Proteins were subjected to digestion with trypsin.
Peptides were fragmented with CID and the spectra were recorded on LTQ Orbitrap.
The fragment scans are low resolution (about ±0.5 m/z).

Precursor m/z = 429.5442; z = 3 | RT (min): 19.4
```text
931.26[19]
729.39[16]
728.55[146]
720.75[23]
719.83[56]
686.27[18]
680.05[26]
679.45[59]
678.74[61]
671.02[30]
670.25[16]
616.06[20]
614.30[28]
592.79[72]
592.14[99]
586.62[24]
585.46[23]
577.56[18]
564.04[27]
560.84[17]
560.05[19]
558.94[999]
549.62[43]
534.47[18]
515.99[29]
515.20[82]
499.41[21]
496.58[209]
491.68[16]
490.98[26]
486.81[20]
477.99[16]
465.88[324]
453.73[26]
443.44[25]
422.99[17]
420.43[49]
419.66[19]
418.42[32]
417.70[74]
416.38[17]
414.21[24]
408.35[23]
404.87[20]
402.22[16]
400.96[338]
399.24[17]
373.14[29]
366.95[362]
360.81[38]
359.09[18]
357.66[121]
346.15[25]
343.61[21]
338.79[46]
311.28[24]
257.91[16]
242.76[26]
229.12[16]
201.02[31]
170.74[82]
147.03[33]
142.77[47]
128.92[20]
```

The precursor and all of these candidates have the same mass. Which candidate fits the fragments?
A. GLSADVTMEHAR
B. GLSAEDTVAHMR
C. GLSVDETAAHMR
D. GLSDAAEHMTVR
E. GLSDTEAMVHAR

C

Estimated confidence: 99%
Marked peaks: 558.94 is y(10)^2, 366.95 is y(10)-H2O^3, 465.88 is y(8)^2, 515.20 is y(9)^2, 408.35 is y(7)^2, 585.46 is y(5)